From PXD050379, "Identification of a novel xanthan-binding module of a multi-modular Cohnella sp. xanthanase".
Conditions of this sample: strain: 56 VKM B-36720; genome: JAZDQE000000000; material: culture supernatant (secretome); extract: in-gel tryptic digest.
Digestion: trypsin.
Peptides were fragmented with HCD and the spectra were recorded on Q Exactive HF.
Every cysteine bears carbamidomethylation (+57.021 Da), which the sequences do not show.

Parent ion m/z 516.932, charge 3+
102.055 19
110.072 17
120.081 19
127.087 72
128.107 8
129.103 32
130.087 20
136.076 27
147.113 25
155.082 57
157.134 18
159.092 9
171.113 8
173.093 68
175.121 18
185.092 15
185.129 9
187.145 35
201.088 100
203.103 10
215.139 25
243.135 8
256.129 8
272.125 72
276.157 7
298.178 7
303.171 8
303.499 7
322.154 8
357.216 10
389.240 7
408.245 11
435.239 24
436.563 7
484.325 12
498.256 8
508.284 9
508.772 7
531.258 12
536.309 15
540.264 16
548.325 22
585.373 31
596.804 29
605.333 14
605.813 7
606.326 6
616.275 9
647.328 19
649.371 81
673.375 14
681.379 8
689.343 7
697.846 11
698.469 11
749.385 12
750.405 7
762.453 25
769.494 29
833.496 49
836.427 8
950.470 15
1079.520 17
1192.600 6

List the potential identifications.
GPTTLENYHFLEK - very high, 99%

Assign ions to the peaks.
102.06	imm E
110.07	imm H
120.08	imm F
127.09	a2
129.10	y1-H2O
130.09	y1-NH3
136.08	imm Y
147.11	y1
155.08	b2
256.13	b3
276.16	y2
389.24	y3
531.26	y8-H2O^2
536.31	y4
540.26	y8^2
596.80	y9^2
647.33	y10^2
673.38	y5
689.34	y11-NH3^2
697.85	y11^2
836.43	y6
950.47	y7
1079.52	y8
1192.60	y9

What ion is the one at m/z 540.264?
The ion at m/z 540.264 is y8^2, corresponding to the last 8 residues (ENYHFLEK), charge 2+.

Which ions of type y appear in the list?
y1, y2, y3, y4, y5, y6, y7, y8, y9, y10 and y11.